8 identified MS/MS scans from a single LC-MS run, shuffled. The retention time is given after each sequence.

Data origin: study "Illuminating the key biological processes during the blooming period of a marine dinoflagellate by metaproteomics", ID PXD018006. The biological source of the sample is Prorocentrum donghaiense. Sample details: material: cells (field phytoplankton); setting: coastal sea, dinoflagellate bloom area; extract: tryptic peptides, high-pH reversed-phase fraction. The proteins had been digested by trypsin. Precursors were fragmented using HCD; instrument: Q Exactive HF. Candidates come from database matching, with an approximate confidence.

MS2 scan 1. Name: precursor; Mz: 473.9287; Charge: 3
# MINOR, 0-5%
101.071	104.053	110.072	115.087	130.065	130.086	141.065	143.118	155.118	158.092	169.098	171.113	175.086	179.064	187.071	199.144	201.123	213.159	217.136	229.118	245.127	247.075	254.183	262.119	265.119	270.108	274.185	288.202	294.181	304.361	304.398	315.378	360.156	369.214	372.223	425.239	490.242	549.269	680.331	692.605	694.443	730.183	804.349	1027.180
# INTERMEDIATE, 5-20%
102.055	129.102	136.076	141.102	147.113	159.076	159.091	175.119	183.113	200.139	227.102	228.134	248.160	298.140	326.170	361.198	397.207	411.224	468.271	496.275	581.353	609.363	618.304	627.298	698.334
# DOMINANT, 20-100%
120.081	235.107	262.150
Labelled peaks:
102.055,imm E
129.102,y1-H2O
130.086,y1-NH3
136.076,imm Y
141.102,a2
147.113,y1
169.098,b2
248.160,y2
298.140,b3
326.170,int PEV
369.214,a4
397.207,b4
411.224,y3
425.239,int PEVV
496.275,b5
609.363,b6
627.298,y5
680.331,y6-H2O
698.334,y6
Peptide call: APEVVLLASEYTK 99%
RT: 42.1 min

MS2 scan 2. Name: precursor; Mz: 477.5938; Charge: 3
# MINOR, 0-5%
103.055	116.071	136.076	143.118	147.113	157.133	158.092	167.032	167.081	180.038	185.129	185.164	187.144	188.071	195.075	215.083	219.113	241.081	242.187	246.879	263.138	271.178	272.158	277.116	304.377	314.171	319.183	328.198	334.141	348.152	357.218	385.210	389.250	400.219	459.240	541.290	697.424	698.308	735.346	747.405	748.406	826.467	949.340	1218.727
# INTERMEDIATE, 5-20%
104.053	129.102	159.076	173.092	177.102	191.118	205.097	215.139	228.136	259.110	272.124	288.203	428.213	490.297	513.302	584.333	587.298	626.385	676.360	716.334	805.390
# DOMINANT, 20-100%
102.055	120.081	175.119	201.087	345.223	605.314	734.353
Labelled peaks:
102.055,imm E
104.053,imm M
158.092,y1-NH3
175.119,y1
242.187,b2
271.178,y2-NH3
272.124,int AEA
288.203,y2
314.171,int EAI
328.198,y3-NH3
345.223,y3
385.210,int AEAI
400.219,int KAEA
459.240,y4-NH3
513.302,b5
587.298,y5-H2O
605.314,y5
626.385,b6
697.424,b7
716.334,y6-H2O
734.353,y6
805.390,y7
826.467,b8
Peptide call: IKAEAIAEEMGLR 98%
RT: 35.7 min

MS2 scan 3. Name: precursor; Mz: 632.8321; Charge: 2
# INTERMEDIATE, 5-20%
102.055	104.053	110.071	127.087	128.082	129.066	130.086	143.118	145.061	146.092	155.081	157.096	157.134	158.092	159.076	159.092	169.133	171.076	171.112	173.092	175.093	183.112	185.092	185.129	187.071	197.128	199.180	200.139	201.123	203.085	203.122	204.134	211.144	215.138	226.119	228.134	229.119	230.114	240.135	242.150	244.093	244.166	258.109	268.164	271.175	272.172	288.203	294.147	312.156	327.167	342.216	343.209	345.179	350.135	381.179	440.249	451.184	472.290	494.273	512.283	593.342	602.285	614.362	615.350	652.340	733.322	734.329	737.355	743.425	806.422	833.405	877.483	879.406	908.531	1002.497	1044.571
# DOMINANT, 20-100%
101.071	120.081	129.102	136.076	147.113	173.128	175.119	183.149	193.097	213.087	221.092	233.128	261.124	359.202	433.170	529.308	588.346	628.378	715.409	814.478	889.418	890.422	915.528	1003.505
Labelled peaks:
102.055,imm E
136.076,imm Y
158.092,y1-NH3
175.119,y1
193.097,a2
203.085,b2-H2O
221.092,b2
271.175,y2-NH3
288.203,y2
350.135,b3
433.170,b4-H2O
451.184,b4
472.290,y4
512.283,y5-NH3
529.308,y5
628.378,y6
715.409,y7
814.478,y8
890.422,b9
915.528,y9
1044.571,y10
Peptide call: GYETVSVGPSLR 99%
RT: 27.5 min

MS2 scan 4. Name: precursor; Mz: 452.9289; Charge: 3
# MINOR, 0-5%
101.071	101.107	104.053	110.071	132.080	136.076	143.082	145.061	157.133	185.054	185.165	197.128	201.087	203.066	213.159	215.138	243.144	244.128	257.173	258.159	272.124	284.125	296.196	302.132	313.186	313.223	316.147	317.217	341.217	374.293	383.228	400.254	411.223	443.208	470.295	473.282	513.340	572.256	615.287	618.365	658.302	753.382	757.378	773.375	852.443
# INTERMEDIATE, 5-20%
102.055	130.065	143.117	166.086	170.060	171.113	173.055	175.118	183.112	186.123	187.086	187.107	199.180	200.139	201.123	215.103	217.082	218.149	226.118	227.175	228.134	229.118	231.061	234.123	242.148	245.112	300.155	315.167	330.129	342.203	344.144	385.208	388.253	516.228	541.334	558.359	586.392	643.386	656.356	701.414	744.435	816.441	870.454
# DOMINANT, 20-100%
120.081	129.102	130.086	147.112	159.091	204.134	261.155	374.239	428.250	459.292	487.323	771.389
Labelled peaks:
101.107,imm K
129.102,y1-H2O
130.086,y1-NH3
143.117,int LG-CO
147.112,y1
171.113,int LG
183.112,b2-NH3
185.165,int VL-CO
186.123,y2-H2O
187.107,y2-NH3
199.180,int LI-CO
200.139,b2
201.123,int DL-CO
203.066,int DD-CO
204.134,y2
213.159,int VL
215.103,int DV
227.175,int LI
228.134,int LGG
229.118,int DL
231.061,int DD
243.144,y3-H2O
244.128,y3-NH3
261.155,y3
315.167,b3
330.129,int DDV
341.217,int LLGG
342.203,int DLI
344.144,int IDD
374.239,y4
400.254,a4
411.223,b4-NH3
428.250,b4
470.295,y5-NH3
487.323,y5
513.340,a5
541.334,b5
586.392,y6
656.356,b6
701.414,y7
753.382,b7-H2O
771.389,b7
816.441,y8
852.443,b8-H2O
870.454,b8
Peptide call: AKDLIDDVLLGGK 99%
RT: 44.2 min

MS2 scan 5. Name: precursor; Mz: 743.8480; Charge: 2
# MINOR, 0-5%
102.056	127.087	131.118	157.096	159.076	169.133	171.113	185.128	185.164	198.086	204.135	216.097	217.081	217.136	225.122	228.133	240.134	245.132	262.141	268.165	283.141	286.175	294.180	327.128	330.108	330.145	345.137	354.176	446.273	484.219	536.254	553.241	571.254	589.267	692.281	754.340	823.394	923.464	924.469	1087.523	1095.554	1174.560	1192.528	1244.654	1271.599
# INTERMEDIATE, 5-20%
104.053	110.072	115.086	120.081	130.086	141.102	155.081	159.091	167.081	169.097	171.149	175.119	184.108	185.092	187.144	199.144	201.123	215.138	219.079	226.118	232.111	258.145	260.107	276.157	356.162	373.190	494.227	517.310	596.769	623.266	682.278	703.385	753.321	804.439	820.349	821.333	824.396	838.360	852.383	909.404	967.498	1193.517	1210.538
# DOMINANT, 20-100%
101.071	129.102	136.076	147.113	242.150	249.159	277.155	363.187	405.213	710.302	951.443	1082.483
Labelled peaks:
101.071,imm Q
102.056,imm E
104.053,imm M
129.102,y1-H2O
130.086,y1-NH3
136.076,imm Y
147.113,y1
198.086,int QS-H2O
216.097,int QS
217.081,int SE
217.136,int ML-CO
219.079,int MS
232.111,int QM-CO
242.150,int LQ
245.132,int ML
249.159,a2
258.145,y2-H2O
260.107,int QM
276.157,y2
277.155,b2
327.128,int QSE-H2O
345.137,int QSE
363.187,y3
373.190,int LQM
405.213,b3
494.227,y4
536.254,b4
596.769,y10-H2O 2+
623.266,y5
710.302,y6
820.349,y7-H2O
821.333,y7-NH3
838.360,y7
951.443,y8
1082.483,y9
1192.528,y10-H2O
1210.538,y10
Peptide call: YLQMLQSEMSEK 99%
RT: 34.6 min

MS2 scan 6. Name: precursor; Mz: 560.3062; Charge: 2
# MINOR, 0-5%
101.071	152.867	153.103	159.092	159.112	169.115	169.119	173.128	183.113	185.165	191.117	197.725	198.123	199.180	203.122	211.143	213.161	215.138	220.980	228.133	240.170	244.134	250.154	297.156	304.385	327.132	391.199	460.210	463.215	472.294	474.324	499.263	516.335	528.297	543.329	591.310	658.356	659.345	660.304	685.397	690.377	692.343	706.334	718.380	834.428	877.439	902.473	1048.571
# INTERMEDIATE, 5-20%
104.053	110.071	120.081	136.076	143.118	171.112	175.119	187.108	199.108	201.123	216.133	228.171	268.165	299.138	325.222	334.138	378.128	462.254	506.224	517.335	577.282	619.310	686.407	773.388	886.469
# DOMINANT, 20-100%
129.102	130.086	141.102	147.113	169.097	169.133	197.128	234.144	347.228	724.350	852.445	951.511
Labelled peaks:
120.081,imm F
129.102,y1-H2O
130.086,y1-NH3
141.102,a2
147.113,y1
169.097,b2
169.133,int PV-CO
173.128,int IS-CO
183.113,int IS-H2O
197.128,int PV
201.123,int IS
216.133,y2-H2O
228.171,int VK
234.144,y2
240.170,a3
250.154,b3-H2O
268.165,b3
325.222,int PVK
347.228,y3
378.128,int FDD
391.199,int KFD
462.254,y4
472.294,int PVKF
506.224,int KFDD
543.329,b5
577.282,y5
658.356,b6
706.334,y6-H2O
724.350,y6
773.388,b7
834.428,y7-H2O
852.445,y7
886.469,b8
951.511,y8
1048.571,y9
Peptide call: APVKFDDISK 99%
RT: 21.2 min

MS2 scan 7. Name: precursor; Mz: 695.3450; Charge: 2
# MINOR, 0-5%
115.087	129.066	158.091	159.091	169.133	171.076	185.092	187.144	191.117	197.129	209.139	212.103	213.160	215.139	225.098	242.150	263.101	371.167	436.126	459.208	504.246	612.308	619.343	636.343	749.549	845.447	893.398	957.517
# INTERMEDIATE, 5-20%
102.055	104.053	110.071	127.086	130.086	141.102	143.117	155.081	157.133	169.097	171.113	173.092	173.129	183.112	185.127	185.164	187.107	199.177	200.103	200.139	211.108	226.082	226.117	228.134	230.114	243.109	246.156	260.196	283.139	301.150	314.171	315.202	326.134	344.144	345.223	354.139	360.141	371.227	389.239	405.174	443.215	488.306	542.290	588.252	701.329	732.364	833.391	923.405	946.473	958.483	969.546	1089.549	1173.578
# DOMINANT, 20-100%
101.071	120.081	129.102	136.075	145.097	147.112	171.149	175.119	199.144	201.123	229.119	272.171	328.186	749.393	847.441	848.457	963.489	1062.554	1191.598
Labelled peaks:
101.071,imm Q
102.055,imm E
104.053,imm M
129.102,y1-H2O
130.086,y1-NH3
145.097,a2
147.112,y1
155.081,b2-H2O
173.092,b2
260.196,y2
283.139,b3-H2O
301.150,b3
371.227,y3-H2O
389.239,y3
488.306,y4
619.343,y5
847.441,y7
1089.549,y9
Peptide call: TAQNQPMMVELK 99%
RT: 29.4 min

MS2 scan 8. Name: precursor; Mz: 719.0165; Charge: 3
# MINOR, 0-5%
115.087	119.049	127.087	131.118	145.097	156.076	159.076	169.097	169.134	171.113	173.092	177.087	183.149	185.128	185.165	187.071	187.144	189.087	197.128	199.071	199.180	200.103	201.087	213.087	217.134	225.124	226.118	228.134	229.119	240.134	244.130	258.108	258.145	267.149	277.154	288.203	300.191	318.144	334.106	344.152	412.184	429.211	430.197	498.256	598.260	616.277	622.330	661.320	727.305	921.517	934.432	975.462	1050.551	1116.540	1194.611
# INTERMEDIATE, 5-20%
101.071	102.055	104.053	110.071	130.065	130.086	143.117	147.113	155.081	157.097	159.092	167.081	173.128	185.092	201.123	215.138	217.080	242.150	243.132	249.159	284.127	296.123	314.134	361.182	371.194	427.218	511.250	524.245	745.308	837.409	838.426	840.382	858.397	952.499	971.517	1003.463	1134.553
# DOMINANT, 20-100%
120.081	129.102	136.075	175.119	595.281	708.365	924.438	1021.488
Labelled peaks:
102.055,a1
136.075,imm Y
157.097,int PS-CO
159.076,a2
159.092,imm W
167.081,int PS-H2O
175.119,y1
185.092,int PS
185.128,int LA
187.071,b2
189.087,int SE-CO
199.071,int SE-H2O
215.138,int EL-CO
217.080,int SE
225.124,int EL-H2O
243.132,int EL
244.130,int DK
249.159,int LY-CO
277.154,int LY
296.123,int PSE-H2O
314.134,int PSE
344.152,y3-NH3
361.182,y3
412.184,b4-H2O
427.218,int IPSE
429.211,int WEL
430.197,b4
498.256,int PSELA
511.250,y9 2+
524.245,y4
595.281,y5
598.260,b5-H2O
616.277,b5
661.320,int PSELAY
708.365,y6
727.305,b6-H2O
745.308,b6
837.409,y7
840.382,b7-H2O
858.397,b7
924.438,y8
1021.488,y9
1116.540,b9-H2O
1134.553,b9
Peptide call: EGDKWELYIPSELAYGER 99%
RT: 47.0 min